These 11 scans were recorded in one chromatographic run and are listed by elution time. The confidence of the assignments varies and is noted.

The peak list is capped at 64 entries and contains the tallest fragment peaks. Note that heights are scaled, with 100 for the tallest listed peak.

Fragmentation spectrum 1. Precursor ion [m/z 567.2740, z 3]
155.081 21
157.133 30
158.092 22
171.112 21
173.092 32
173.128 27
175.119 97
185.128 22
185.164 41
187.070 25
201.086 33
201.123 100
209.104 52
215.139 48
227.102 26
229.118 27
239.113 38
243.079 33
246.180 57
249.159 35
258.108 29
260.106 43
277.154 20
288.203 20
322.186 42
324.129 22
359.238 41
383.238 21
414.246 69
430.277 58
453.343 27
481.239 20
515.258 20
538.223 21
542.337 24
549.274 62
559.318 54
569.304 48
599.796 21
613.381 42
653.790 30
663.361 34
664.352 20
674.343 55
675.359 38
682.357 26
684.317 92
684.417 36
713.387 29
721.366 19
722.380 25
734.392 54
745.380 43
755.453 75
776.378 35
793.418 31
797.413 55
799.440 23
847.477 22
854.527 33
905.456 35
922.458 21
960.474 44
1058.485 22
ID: MQELTHYIN[Deamidated]GEHVK [very high, 99%]
Peak assignments: 243.08 b2-NH3+, 246.18 y2+, 260.11 b2+, 383.24 y3+, 549.27 y9++, 569.30 y5+, 599.80 y10++, 776.38 y13-NH3++, 797.41 y7+, 960.47 y8+

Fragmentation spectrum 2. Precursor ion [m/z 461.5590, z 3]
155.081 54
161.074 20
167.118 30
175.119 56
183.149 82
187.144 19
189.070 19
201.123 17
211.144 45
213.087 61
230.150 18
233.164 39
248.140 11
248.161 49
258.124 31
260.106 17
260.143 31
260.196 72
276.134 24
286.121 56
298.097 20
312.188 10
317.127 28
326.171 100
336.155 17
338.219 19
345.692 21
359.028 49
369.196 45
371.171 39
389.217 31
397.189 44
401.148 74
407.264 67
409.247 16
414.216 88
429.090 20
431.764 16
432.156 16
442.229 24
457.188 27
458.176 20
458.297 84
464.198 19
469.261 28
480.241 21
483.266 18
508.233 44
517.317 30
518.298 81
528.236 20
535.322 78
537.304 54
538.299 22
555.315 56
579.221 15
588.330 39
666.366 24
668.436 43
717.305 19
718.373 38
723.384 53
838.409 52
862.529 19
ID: KMPGMDGMQFLK [very high, 99%]
Peak assignments: 260.14 b2+, 260.20 y2+, 286.12 internal MPG, 317.13 internal GMQ, 389.22 internal QFL, 397.19 b4-NH3+, 401.15 internal PGMD, 407.26 y3+, 414.22 b4+, 432.16 internal DGMQ, 464.20 internal GMQF, 518.30 y4-NH3+, 535.32 y4+, 666.37 y5+, 717.31 b7+, 723.38 y6+, 838.41 y7+

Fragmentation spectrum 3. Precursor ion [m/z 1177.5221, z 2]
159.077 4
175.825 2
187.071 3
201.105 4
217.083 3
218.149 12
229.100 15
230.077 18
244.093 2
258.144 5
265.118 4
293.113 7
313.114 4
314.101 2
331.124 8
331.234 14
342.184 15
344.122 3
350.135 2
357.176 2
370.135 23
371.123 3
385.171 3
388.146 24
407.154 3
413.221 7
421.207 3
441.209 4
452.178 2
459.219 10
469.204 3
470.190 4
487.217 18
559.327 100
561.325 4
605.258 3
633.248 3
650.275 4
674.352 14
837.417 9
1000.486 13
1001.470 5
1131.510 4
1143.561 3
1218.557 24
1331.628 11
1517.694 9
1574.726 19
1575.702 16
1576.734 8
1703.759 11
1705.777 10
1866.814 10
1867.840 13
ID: NDTGVYEGGEISMYYDPMIAK isolated at M+1 [very high, 99%]
Peak assignments: 159.08 internal TG, 187.07 internal EG, 201.11 internal PM-CO, 217.08 internal DT, 218.15 y2+, 229.10 internal PM, 230.08 b2+, 244.09 internal EGG, 258.14 internal TGV, 265.12 internal YE-CO, 293.11 internal YE, 313.11 b3-H2O+, 314.10 b3-NH3+, 331.12 b3+, 331.23 y3+, 342.18 internal PMI, 350.14 internal YEG, 357.18 internal GGEI, 370.14 b4-H2O+, 371.12 b4-NH3+, 388.15 b4+, 407.15 internal YEGG, 413.22 internal PMIA, 421.21 internal TGVY, 459.22 a5+, 469.20 b5-H2O+, 470.19 b5-NH3+, 487.22 b5+, 559.33 y5+, 633.25 b6-NH3+, 650.28 b6+, 674.35 y6+, 837.42 y7+, 1000.49 y8+, 1131.51 y9+, 1218.56 y10+, 1331.63 y11+, 1517.69 y13+, 1574.73 y14+, 1703.76 y15+, 1866.81 y16+

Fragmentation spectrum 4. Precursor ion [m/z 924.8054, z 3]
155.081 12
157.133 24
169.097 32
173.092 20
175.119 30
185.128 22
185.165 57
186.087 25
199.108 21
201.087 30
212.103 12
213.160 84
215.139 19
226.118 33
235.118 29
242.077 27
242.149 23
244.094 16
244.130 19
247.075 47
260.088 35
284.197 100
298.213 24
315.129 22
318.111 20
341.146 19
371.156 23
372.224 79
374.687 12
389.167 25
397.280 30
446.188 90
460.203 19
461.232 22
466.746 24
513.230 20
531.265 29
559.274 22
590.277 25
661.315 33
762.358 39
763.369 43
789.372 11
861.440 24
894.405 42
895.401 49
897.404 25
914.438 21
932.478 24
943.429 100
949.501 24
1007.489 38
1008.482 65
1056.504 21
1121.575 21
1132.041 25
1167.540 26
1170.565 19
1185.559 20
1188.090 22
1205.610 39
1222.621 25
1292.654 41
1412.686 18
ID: HPLSTDPIAEQVANIQLPDRWPTGD isolated at M+2 [low, 50%] / HPLSTDPIAEQVANIQ[Deamidated]LPDRWPTGD isolated at M+1 [very low, 25%] / HPLSTDPIAEQVAN[Deamidated]IQLPDRWPTGD isolated at M+1 [very low, 15%]
Peak assignments for the leading candidate: 235.12 b2+, 371.16 y4-H2O+, 374.69 b7++, 389.17 y4+, 466.75 b9++, 531.27 b10++, 861.44 b8+, 932.48 b9+, 943.43 y8+, 1056.50 y9+, 1167.54 y10-NH3+

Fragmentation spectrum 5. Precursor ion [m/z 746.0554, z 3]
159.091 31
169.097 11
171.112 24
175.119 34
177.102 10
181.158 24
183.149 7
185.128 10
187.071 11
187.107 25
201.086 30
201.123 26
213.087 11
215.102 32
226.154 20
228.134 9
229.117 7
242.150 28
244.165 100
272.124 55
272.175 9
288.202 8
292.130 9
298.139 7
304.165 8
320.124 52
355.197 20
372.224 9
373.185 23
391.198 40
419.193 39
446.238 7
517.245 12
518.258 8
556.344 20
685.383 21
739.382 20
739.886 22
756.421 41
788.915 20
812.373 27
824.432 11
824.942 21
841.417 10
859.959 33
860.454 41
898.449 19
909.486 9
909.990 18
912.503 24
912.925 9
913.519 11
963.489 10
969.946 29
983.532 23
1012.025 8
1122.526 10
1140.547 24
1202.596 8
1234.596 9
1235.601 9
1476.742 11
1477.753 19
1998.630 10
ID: no peptide assigned

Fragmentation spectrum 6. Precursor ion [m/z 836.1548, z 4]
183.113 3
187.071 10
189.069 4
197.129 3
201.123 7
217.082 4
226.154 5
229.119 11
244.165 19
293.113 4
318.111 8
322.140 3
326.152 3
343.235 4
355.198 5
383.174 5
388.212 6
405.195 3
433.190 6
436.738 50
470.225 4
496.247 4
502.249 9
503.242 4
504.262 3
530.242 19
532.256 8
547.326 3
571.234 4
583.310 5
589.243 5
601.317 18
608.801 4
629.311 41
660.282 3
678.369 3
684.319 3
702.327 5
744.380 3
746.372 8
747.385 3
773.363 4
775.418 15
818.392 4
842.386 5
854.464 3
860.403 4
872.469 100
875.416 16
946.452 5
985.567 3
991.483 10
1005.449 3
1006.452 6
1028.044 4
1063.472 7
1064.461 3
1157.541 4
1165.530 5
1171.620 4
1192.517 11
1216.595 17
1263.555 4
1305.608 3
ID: LDTDSGIASYAAPEKDLYEMGEIPPMGFVPK [high, 90%]
Peak assignments: 187.07 internal GE, 189.07 internal MG, 197.13 internal VP, 201.12 a2+, 217.08 internal DT, 226.15 y2-H2O+, 229.12 b2+, 244.17 y2+, 293.11 internal YE, 318.11 internal EMG, 322.14 internal ASY, 326.15 internal PPM, 343.24 y3+, 355.20 internal PEK, 383.17 internal PPMG, 388.21 y7++, 433.19 internal PMGF, 436.74 y8++, 470.23 internal PEKD, 530.24 internal PPMGF, 532.26 internal PMGFV, 547.33 y5+, 571.23 b6-H2O+, 583.31 internal PEKDL, 589.24 b6+, 629.31 internal PPMGFV, 678.37 y6+, 684.32 b7-H2O+, 702.33 b7+, 746.37 internal PEKDLY, 773.36 b8+, 775.42 y7+, 842.39 b9-H2O+, 860.40 b9+, 872.47 y8+, 985.57 y9+, 1005.45 b10-H2O+, 1165.53 b12+, 1171.62 y11+

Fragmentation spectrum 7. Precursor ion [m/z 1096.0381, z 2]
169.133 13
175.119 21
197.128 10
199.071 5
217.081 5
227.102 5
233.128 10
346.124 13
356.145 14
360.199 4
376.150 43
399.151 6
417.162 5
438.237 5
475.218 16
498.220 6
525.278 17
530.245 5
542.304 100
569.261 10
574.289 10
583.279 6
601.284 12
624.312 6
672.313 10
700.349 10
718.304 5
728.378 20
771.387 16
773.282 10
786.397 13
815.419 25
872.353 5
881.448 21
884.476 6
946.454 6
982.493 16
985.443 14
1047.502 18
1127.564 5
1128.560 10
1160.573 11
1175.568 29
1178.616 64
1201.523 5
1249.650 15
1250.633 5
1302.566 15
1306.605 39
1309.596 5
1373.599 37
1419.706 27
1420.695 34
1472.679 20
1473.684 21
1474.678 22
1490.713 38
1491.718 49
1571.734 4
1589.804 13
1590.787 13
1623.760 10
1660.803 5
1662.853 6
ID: ALSEEAVALMQTMSWPGNVR isolated at M+1 [very high, 99%]
Peak assignments: 175.12 y1+, 199.07 internal SE-H2O, 217.08 internal SE, 346.12 internal SEE, 417.16 internal SEEA, 525.28 y5-NH3+, 530.25 b5+, 542.30 y5+, 583.28 b6-H2O+, 601.28 b6+, 700.35 b7+, 728.38 y6+, 771.39 b8+, 786.40 y14-H2O++, 815.42 y7+, 884.48 b9+, 946.45 y8+, 1047.50 y9+, 1175.57 y10+, 1306.61 y11+, 1419.71 y12+, 1473.68 y13-NH3+, 1474.68 y13-NH3+ isotope, 1490.71 y13+, 1491.72 y13+ isotope, 1589.80 y14+, 1660.80 y15+

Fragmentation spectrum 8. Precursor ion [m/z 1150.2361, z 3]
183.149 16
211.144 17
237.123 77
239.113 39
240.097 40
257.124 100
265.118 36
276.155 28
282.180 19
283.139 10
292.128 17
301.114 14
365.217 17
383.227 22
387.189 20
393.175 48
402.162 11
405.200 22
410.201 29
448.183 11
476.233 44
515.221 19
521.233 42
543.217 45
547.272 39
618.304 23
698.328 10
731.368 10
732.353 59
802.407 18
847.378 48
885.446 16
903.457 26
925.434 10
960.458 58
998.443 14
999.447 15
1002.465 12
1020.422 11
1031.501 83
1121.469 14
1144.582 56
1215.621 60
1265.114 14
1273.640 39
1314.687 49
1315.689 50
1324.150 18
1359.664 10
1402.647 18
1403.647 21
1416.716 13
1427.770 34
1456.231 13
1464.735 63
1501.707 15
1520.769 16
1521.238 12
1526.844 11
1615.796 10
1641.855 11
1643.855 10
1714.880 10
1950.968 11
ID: TYQQPLATPANWQTGQDVIVALALDNAAAEEK with a sodium ion in place of a proton (+21.982 Da); the site is not settled [high, 90%]
Peak assignments: 183.15 internal PL-CO, 211.14 internal PL, 237.12 a2+, 257.12 internal QQ, 265.12 b2+, 276.16 y2+, 282.18 internal PLA, 283.14 internal PAN, 292.13 internal YQ, 301.11 internal DNA, 383.23 internal PLAT, 387.19 y3-H2O+, 393.18 b3+, 405.20 y3+, 476.23 y4+, 521.23 b4+, 547.27 y5+, 618.30 y6+, 698.33 internal PANWQT, 731.37 b6+, 732.35 y7+, 802.41 b7+, 847.38 y8+, 885.45 b8-H2O+, 903.46 b8+, 960.46 y9+, 1031.50 y10+, 1144.58 y11+, 1215.62 y12+, 1265.11 y24-NH3++, 1273.64 y24++, 1314.69 y13+, 1315.69 y13+ isotope, 1324.15 y25++, 1359.66 y26++, 1427.77 y14+, 1456.23 y28-NH3++, 1464.74 y28++, 1526.84 y15+

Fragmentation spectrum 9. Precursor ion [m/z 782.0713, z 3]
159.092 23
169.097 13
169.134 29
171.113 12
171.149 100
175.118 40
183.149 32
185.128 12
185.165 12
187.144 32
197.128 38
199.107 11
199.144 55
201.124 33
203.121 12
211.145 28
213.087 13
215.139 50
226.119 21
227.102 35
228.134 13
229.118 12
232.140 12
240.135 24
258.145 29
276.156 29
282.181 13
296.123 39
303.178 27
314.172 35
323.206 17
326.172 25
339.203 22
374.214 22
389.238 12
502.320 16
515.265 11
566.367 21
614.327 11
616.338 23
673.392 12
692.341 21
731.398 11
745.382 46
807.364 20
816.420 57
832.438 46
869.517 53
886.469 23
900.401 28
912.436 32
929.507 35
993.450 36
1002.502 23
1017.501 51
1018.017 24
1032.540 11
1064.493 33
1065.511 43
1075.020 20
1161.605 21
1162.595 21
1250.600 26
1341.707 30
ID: VLSGSGMAWLPESVIAEELAAGR isolated at M+1 [high, 90%]
Peak assignments: 159.09 immonium W, 175.12 y1+, 185.17 a2+, 232.14 y2+, 240.14 internal LSG-H2O, 258.15 internal LSG, 282.18 b3-H2O+, 303.18 y3+, 314.17 internal IAE, 339.20 b4-H2O+, 374.21 y4+, 616.34 y6+, 745.38 y7+, 816.42 y8+, 929.51 y9+, 1002.50 b10+, 1341.71 y13+

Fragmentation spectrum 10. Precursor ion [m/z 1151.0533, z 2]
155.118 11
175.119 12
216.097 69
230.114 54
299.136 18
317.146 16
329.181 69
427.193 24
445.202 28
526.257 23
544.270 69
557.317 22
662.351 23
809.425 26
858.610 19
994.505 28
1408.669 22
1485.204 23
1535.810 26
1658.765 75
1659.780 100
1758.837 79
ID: SQTQVVSYEDAVNAFIEACVK [high, 90%]
Peak assignments: 216.10 b2+, 230.11 internal QT, 299.14 b3-H2O+, 317.15 b3+, 329.18 internal TQV, 427.19 b4-H2O+, 445.20 b4+, 526.26 b5-H2O+, 544.27 b5+, 662.35 y6+, 809.43 y7+, 994.51 y9+, 1408.67 y13+, 1658.77 y15+, 1659.78 y15+ isotope

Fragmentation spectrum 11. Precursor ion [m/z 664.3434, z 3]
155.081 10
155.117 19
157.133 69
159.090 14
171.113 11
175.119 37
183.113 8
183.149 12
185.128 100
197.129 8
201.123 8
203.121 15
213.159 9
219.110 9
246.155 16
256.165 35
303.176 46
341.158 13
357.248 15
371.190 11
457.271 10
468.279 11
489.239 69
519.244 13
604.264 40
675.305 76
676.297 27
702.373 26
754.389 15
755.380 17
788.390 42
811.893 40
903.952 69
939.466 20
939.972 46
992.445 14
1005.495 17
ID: LAALDALWEVVLADGEQR with a sodium ion in place of a proton (+21.982 Da); the site is not settled [high, 90%]
Peak assignments: 157.13 a2+, 159.09 immonium W, 175.12 y1+, 185.13 b2+, 213.16 internal VL, 256.17 b3+, 303.18 y2+, 371.19 internal AALD, 489.24 y4+, 604.26 y5+, 675.31 y6+, 754.39 y13++, 788.39 y7+, 811.89 y14++, 903.95 y16++, 939.47 y17++, 1005.50 b9+

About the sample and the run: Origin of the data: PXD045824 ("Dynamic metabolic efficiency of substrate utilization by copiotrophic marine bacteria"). Species listed for the study: Alteromonas macleodii and Ruegeria pomeroyi DSS-3. Two copiotrophic marine bacteria, Ruegeria pomeroyi DSS-3 and Alteromonas macleodii MIT1002, were grown in batch culture on glucose, acetate, or both at equal carbon equivalents. Growth, uptake, respiration and gene and protein expression were followed through the growth cycle to understand determinants of bacterial growth and carbon use efficiency. Proteomes of biological triplicates were measured by label-free LC-MS/MS. Enzyme: trypsin. Mass spectrometer used: Orbitrap Fusion.